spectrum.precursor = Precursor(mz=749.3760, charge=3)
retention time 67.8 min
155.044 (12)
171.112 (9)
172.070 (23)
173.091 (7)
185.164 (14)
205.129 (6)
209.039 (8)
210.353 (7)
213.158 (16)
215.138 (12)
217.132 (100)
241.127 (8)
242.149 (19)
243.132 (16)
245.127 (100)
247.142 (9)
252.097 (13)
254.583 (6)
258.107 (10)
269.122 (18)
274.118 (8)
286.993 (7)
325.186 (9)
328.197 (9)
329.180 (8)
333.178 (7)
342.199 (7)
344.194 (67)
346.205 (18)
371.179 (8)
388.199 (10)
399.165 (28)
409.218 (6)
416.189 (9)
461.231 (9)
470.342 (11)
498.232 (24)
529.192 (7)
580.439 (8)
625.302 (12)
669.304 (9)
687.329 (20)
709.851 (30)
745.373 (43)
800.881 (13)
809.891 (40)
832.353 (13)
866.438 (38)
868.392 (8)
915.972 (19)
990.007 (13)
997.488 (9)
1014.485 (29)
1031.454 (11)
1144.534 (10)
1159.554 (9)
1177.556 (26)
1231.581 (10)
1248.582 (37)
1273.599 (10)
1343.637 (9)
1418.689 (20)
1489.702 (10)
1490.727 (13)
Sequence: GNPFVIEAGLAYGNRPEDQAK
How sure: 99%
Alternatives: none close
Formula: C99H152N28O32; Calculated mass: 2245.1127 Da; Cleavages seen: 13 of 20; Protein's organism: Nitrospira moscoviensis; Observed mass: 2245.106 Da
Ions assigned: 155.044 = b2-NH3; 171.112 = GL internal; 172.070 = b2; 185.164 = VI-CO internal; 213.158 = VI internal; 215.138 = IE-CO internal; 217.132 = PF-CO internal; 241.127 = a3; 242.149 = AGL internal; 243.132 = IE internal; 245.127 = PF internal; 247.142 = FV internal; 252.097 = b3-NH3; 258.107 = EAG internal; 269.122 = b3; 328.197 = y3-H2O; 329.180 = y3-NH3; 342.199 = VIE internal; 344.194 = PFV internal; 346.205 = y3; 399.165 = b4-NH3; 416.189 = b4; 461.231 = y4; 498.232 = b5-NH3; 669.304 = y6-H2O; 687.329 = y6; 709.851 = y13 2+; 745.373 = y14 2+; 800.881 = y15-H2O 2+; 809.891 = y15 2+; 866.438 = y16 2+; 915.972 = y17 2+; 1014.485 = y9; 1159.554 = y10-H2O; 1177.556 = y10; 1231.581 = y11-NH3; 1248.582 = y11; 1343.637 = y12-H2O; 1418.689 = y13; 1489.702 = y14

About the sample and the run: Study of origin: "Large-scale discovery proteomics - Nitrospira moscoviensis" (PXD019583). The sample originates from Nitrospira moscoviensis. Sample conditions: run type: fraction series; strain: M-1; genome: NZ_CP011801.1; material: cells; medium: NOB mineral salts medium with nitrite; setting: membrane bioreactor, steady state; extract: soluble protein fraction, high pH reversed-phase fractionated; fraction: high pH fraction 5. The protease here was trypsin. Acquired on Q Exactive.